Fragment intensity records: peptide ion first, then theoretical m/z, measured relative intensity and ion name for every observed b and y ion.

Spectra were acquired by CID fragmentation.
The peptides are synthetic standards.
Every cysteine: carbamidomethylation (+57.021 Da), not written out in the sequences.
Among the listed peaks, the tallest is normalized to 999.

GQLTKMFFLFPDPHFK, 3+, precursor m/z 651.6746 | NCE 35
186.087 (Intensität 4) b2
216.124 (Intensität 2) y3^2+
264.650 (Intensität 6) y4^2+
264.661 (Intensität 6) b5^2+
294.181 (Intensität 14) y2
299.171 (Intensität 21) b3
322.164 (Intensität 1) y5^2+
330.181 (Intensität 5) b6^2+
370.690 (Intensität 288) y6^2+
400.219 (Intensität 29) b4
431.240 (Intensität 22) y3
444.224 (Intensität 206) y7^2+
477.249 (Intensität 31) b8^2+
500.766 (Intensität 28) y8^2+
528.293 (Intensität 281) y4
528.314 (Intensität 281) b5
533.791 (Intensität 93) b9^2+
574.300 (Intensität 39) y9^2+
607.326 (Intensität 210) b10^2+
643.320 (Intensität 177) y5
655.852 (Intensität 3) b11^2+
659.354 (Intensität 16) b6
713.355 (Intensität 48) y11^2+
713.365 (Intensität 48) b12^2+
740.373 (Intensität 999) y6
761.892 (Intensität 13) b13^2+
806.423 (Intensität 47) b7
827.926 (Intensität 85) y13^2+
884.468 (Intensität 243) y14^2+
887.441 (Intensität 208) y7
903.955 (Intensität 72) b15^2+
953.491 (Intensität 81) b8
1000.525 (Intensität 50) y8
1066.575 (Intensität 261) b9
1147.594 (Intensität 2) y9
1213.644 (Intensität 112) b10
1425.702 (Intensität 7) y11
1425.724 (Intensität 7) b12

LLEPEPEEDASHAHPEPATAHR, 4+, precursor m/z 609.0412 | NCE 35
175.119 (Intensität 1) y1
192.111 (Intensität 1) y3^2+
218.122 (Intensität 1) y6^3+
227.175 (Intensität 74) b2
261.137 (Intensität 1) y7^3+
278.154 (Intensität 1) y5^2+
293.487 (Intensität 1) y8^3+
312.178 (Intensität 3) y2
326.680 (Intensität 24) y6^2+
339.174 (Intensität 2) y9^3+
356.218 (Intensität 62) b3
362.853 (Intensität 1) y10^3+
383.215 (Intensität 2) y3
391.201 (Intensität 3) y7^2+
408.539 (Intensität 2) y11^3+
437.550 (Intensität 4) y12^3+
439.728 (Intensität 21) y8^2+
453.271 (Intensität 4) b4
461.229 (Intensität 6) y13^3+
484.263 (Intensität 6) y4
499.571 (Intensität 16) y14^3+
508.257 (Intensität 7) y9^2+
519.239 (Intensität 3) b14^3+
542.585 (Intensität 11) y15^3+
543.776 (Intensität 20) y10^2+
555.300 (Intensität 7) y5
582.313 (Intensität 16) b5
585.600 (Intensität 10) y16^3+
594.604 (Intensität 31) b16^3+
612.305 (Intensität 2) y11^2+
617.951 (Intensität 65) y17^3+
626.955 (Intensität 2) b17^3+
650.634 (Intensität 7) b18^3+
652.353 (Intensität 20) y6
655.821 (Intensität 8) y12^2+
660.965 (Intensität 12) y18^3+
674.307 (Intensität 3) b12^2+
679.366 (Intensität 1) b6
684.317 (Intensität 2) b19^3+
691.340 (Intensität 8) y13^2+
693.316 (Intensität 999) y19^3+
748.853 (Intensität 7) y14^2+
753.682 (Intensität 9) b21^3+
774.024 (Intensität 52) y21^3+
778.355 (Intensität 33) b14^2+
781.395 (Intensität 2) y7
808.409 (Intensität 3) b7
813.374 (Intensität 9) y15^2+
826.881 (Intensität 4) b15^2+
878.448 (Intensität 8) y8
891.402 (Intensität 31) b16^2+
926.422 (Intensität 47) y17^2+
937.451 (Intensität 2) b8
975.447 (Intensität 3) b18^2+
1015.507 (Intensität 3) y9
1039.470 (Intensität 3) y19^2+
1052.478 (Intensität 2) b9
1061.490 (Intensität 1) b20^2+
1086.544 (Intensität 1) y10
1123.515 (Intensität 1) b10
1210.547 (Intensität 1) b11
1418.643 (Intensität 1) b13
1555.702 (Intensität 1) b14

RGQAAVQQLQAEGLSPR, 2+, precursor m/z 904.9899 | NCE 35
272.172 (Intensität 45) y2
342.188 (Intensität 75) b3
359.204 (Intensität 40) y3
413.226 (Intensität 40) b4
420.228 (Intensität 10) b8^2+
472.288 (Intensität 18) y4
476.770 (Intensität 27) b9^2+
484.263 (Intensität 61) b5
485.769 (Intensität 2) y9^2+
529.309 (Intensität 863) y5
540.799 (Intensität 14) b10^2+
576.318 (Intensität 52) b11^2+
583.331 (Intensität 130) b6
640.839 (Intensität 27) b12^2+
658.352 (Intensität 65) y6
663.362 (Intensität 6) y12^2+
669.350 (Intensität 35) b13^2+
711.390 (Intensität 153) b7
725.892 (Intensität 5) b14^2+
729.389 (Intensität 128) y7
734.399 (Intensität 2) y14^2+
769.408 (Intensität 15) b15^2+
798.429 (Intensität 9) y15^2+
817.934 (Intensität 9) b16^2+
826.939 (Intensität 11) y16^2+
839.448 (Intensität 221) b8
857.448 (Intensität 118) y8
952.532 (Intensität 206) b9
970.532 (Intensität 136) y9
1080.591 (Intensität 265) b10
1098.590 (Intensität 132) y10
1151.628 (Intensität 157) b11
1226.649 (Intensität 160) y11
1280.671 (Intensität 999) b12
1325.717 (Intensität 114) y12
1337.692 (Intensität 110) b13
1396.754 (Intensität 108) y13
1450.776 (Intensität 221) b14
1467.791 (Intensität 75) y14
1537.808 (Intensität 232) b15
1595.850 (Intensität 65) y15
1634.861 (Intensität 40) b16
1652.871 (Intensität 250) y16

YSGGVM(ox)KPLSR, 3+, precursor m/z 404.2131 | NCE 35
175.119 (Intensität 9) y1
188.121 (Intensität 3) y3^2+
236.648 (Intensität 19) y4^2+
251.103 (Intensität 199) b2
262.151 (Intensität 6) y2
300.695 (Intensität 16) y5^2+
308.124 (Intensität 5) b3
365.146 (Intensität 8) b4
370.176 (Intensität 15) b7^2+
374.213 (Intensität 44) y6^2+
375.235 (Intensität 12) y3
423.747 (Intensität 30) y7^2+
452.258 (Intensität 61) y8^2+
464.214 (Intensität 7) b5
472.288 (Intensität 62) y4
480.768 (Intensität 999) y9^2+
524.284 (Intensität 591) y10^2+
600.383 (Intensität 5) y5
611.249 (Intensität 8) b6
739.344 (Intensität 4) b7
747.418 (Intensität 2) y6
846.487 (Intensität 1) y7
903.508 (Intensität 1) y8

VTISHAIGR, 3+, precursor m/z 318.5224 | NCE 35
116.574 (Intensität 1) y2^2+
173.116 (Intensität 110) y3^2+
175.119 (Intensität 1) y1
201.123 (Intensität 148) b2
208.634 (Intensität 5) y4^2+
232.140 (Intensität 10) y2
269.653 (Intensität 12) b5^2+
277.164 (Intensität 60) y5^2+
305.171 (Intensität 6) b6^2+
314.207 (Intensität 1) b3
320.680 (Intensität 5) y6^2+
345.224 (Intensität 19) y3
361.713 (Intensität 1) b7^2+
377.222 (Intensität 999) y7^2+
401.239 (Intensität 1) b4
416.262 (Intensität 37) y4
427.746 (Intensität 588) y8^2+
538.298 (Intensität 2) b5
553.320 (Intensität 4) y5
609.336 (Intensität 1) b6
640.353 (Intensität 3) y6

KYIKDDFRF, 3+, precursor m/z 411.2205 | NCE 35
166.086 (Intensität 70) y1
203.128 (Intensität 8) b3^2+
235.132 (Intensität 6) y3^2+
267.176 (Intensität 34) b4^2+
292.166 (Intensität 10) b2
322.187 (Intensität 45) y2
324.689 (Intensität 90) b5^2+
350.158 (Intensität 76) y5^2+
382.203 (Intensität 108) b6^2+
414.206 (Intensität 48) y6^2+
469.256 (Intensität 346) y3
470.748 (Intensität 320) y7^2+
533.345 (Intensität 65) b4
552.280 (Intensität 999) y8^2+
584.283 (Intensität 105) y4
648.372 (Intensität 4) b5
699.310 (Intensität 116) y5
763.398 (Intensität 5) b6
827.405 (Intensität 43) y6
940.489 (Intensität 1) y7

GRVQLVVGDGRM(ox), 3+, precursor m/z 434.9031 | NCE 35
157.103 (Intensität 5) b3^2+
166.053 (Intensität 11) y1
190.092 (Intensität 1) y3^2+
214.130 (Intensität 4) b2
221.132 (Intensität 1) b4^2+
247.605 (Intensität 12) y4^2+
276.116 (Intensität 113) y5^2+
277.674 (Intensität 47) b5^2+
313.198 (Intensität 236) b3
322.154 (Intensität 7) y2
325.650 (Intensität 642) y6^2+
327.208 (Intensität 650) b6^2+
375.184 (Intensität 52) y7^2+
376.742 (Intensität 999) b7^2+
379.176 (Intensität 97) y3
405.253 (Intensität 311) b8^2+
441.257 (Intensität 15) b4
462.767 (Intensität 58) b9^2+
491.277 (Intensität 5) b10^2+
494.203 (Intensität 188) y4
545.290 (Intensität 2) y10^2+
551.224 (Intensität 851) y5
554.341 (Intensität 124) b5
569.328 (Intensität 72) b11^2+
623.340 (Intensität 2) y11^2+
650.293 (Intensität 515) y6
653.409 (Intensität 388) b6
749.361 (Intensität 9) y7
752.478 (Intensität 56) b7
809.499 (Intensität 3) b8
862.445 (Intensität 1) y8

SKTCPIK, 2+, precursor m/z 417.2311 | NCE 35
147.113 (Intensität 118) y1
216.134 (Intensität 248) b2
239.110 (Intensität 2) b4^2+
259.144 (Intensität 5) y4^2+
260.197 (Intensität 25) y2
287.636 (Intensität 11) b5^2+
309.668 (Intensität 10) y5^2+
317.182 (Intensität 57) b3
344.178 (Intensität 39) b6^2+
357.250 (Intensität 97) y3
373.715 (Intensität 92) y6^2+
477.213 (Intensität 35) b4
517.280 (Intensität 119) y4
574.265 (Intensität 21) b5
618.328 (Intensität 999) y5
687.349 (Intensität 194) b6
746.423 (Intensität 2) y6

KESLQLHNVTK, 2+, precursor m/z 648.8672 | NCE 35
248.160 (Intensität 186) y2
258.145 (Intensität 110) b2
299.669 (Intensität 11) y5^2+
345.177 (Intensität 36) b3
347.229 (Intensität 80) y3
350.205 (Intensität 9) b6^2+
356.211 (Intensität 18) y6^2+
420.240 (Intensität 49) y7^2+
458.261 (Intensität 54) b4
461.272 (Intensität 249) y4
520.298 (Intensität 242) y9^2+
525.291 (Intensität 414) b9^2+
575.814 (Intensität 768) b10^2+
584.820 (Intensität 999) y10^2+
586.320 (Intensität 198) b5
598.331 (Intensität 361) y5
699.404 (Intensität 220) b6
711.415 (Intensität 290) y6
836.462 (Intensität 345) b7
839.473 (Intensität 223) y7
950.505 (Intensität 149) b8
952.557 (Intensität 138) y8
1039.589 (Intensität 652) y9
1049.574 (Intensität 538) b9
1150.621 (Intensität 285) b10
1168.632 (Intensität 318) y10

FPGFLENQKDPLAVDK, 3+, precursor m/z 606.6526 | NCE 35
181.108 (Intensität 1) y3^2+
216.626 (Intensität 1) y4^2+
245.128 (Intensität 33) b2
262.140 (Intensität 23) y2
273.168 (Intensität 1) y5^2+
302.150 (Intensität 26) b3
321.695 (Intensität 22) y6^2+
361.208 (Intensität 19) y3
379.208 (Intensität 7) y7^2+
432.245 (Intensität 28) y4
443.256 (Intensität 17) y8^2+
449.218 (Intensität 24) b4
507.285 (Intensität 10) y9^2+
531.274 (Intensität 9) b9^2+
545.329 (Intensität 16) y5
562.302 (Intensität 46) b5
564.306 (Intensität 61) y10^2+
588.788 (Intensität 131) b10^2+
628.828 (Intensität 54) y11^2+
637.314 (Intensität 7) b11^2+
642.382 (Intensität 274) y6
685.370 (Intensität 173) y12^2+
691.345 (Intensität 34) b6
693.856 (Intensität 27) b12^2+
729.375 (Intensität 40) b13^2+
757.409 (Intensität 126) y7
758.904 (Intensität 122) y13^2+
778.909 (Intensität 87) b14^2+
787.415 (Intensität 999) y14^2+
805.388 (Intensität 17) b7
835.941 (Intensität 415) y15^2+
885.504 (Intensität 54) y8
933.446 (Intensität 31) b8
1013.563 (Intensität 4) y9
1061.542 (Intensität 10) b9
1127.605 (Intensität 6) y10
1176.568 (Intensität 10) b10
1256.648 (Intensität 2) y11
1273.621 (Intensität 1) b11

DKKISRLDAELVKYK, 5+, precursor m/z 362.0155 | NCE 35
122.568 (Intensität 2) b2^2+
146.762 (Intensität 12) y3^3+
147.113 (Intensität 194) y1
155.592 (Intensität 27) y2^2+
162.441 (Intensität 4) b4^3+
186.616 (Intensität 21) b3^2+
191.452 (Intensität 14) b5^3+
217.479 (Intensität 36) y5^3+
219.639 (Intensität 83) y3^2+
243.158 (Intensität 87) b4^2+
243.485 (Intensität 87) b6^3+
244.129 (Intensität 128) b2
260.494 (Intensität 38) y6^3+
269.173 (Intensität 77) y4^2+
281.180 (Intensität 60) b7^3+
284.173 (Intensität 33) y7^3+
310.176 (Intensität 397) y2
319.522 (Intensität 315) b8^3+
322.515 (Intensität 54) y8^3+
325.715 (Intensität 414) y5^2+
343.201 (Intensität 335) b9^3+
360.210 (Intensität 1) y9^3+
364.724 (Intensität 24) b6^2+
372.224 (Intensität 148) b3
386.216 (Intensität 318) b10^3+
390.237 (Intensität 68) y6^2+
412.243 (Intensität 123) y10^3+
421.266 (Intensität 319) b7^2+
423.910 (Intensität 281) b11^3+
438.271 (Intensität 363) y3
456.933 (Intensität 111) b12^3+
478.780 (Intensität 191) b8^2+
478.949 (Intensität 191) y12^3+
485.308 (Intensität 53) b4
499.631 (Intensität 44) b13^3+
514.298 (Intensität 200) b9^2+
521.647 (Intensität 156) y13^3+
537.340 (Intensität 999) y4
539.811 (Intensität 39) y9^2+
553.986 (Intensität 15) b14^3+
564.345 (Intensität 14) y14^3+
572.340 (Intensität 10) b5
578.820 (Intensität 535) b10^2+
617.861 (Intensität 15) y10^2+
635.362 (Intensität 297) b11^2+
650.424 (Intensität 101) y5
661.377 (Intensität 21) y11^2+
684.896 (Intensität 41) b12^2+
728.441 (Intensität 2) b6
779.466 (Intensität 7) y6
841.525 (Intensität 2) b7
846.014 (Intensität 1) y14^2+
850.503 (Intensität 2) y7
956.552 (Intensität 1) b8
1156.632 (Intensität 1) b10
1234.715 (Intensität 1) y10

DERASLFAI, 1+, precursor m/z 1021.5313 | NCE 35
350.207 (Intensität 8) y3
401.178 (Intensität 23) b3
463.292 (Intensität 1) y4
472.215 (Intensität 13) b4
559.247 (Intensität 11) b5
621.361 (Intensität 1) y6
672.331 (Intensität 22) b6
777.462 (Intensität 146) y7
819.400 (Intensität 40) b7
890.437 (Intensität 52) b8
906.504 (Intensität 999) y8